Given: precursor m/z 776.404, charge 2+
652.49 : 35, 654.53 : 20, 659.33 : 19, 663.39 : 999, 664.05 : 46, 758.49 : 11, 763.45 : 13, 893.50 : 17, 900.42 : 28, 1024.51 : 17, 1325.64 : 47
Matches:
#1 IIPGFMIQGGDFTR (probable, 90%)
Modifications: none; Calculated monoisotopic mass: 1550.7915 Da; Bonds covered: 4 of 13; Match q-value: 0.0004; Observed mass: 1550.793 Da; Order taken from the database: P3-F5, I7-Q8, G9-R14
Fragment assignments:
m/z 652.49: y6
m/z 659.33: b6
m/z 663.39: y12++
m/z 893.50: y8
m/z 900.42: b8
m/z 1024.51: y9
m/z 1325.64: y12

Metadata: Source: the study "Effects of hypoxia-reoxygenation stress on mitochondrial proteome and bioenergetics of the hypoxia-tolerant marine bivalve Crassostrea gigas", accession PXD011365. This one is from Magallana gigas. The sample: material: gill mitochondria. Cleavage enzyme: trypsin. Frag. method: CID. Fragment masses are of low resolution, good to about 0.5 m/z.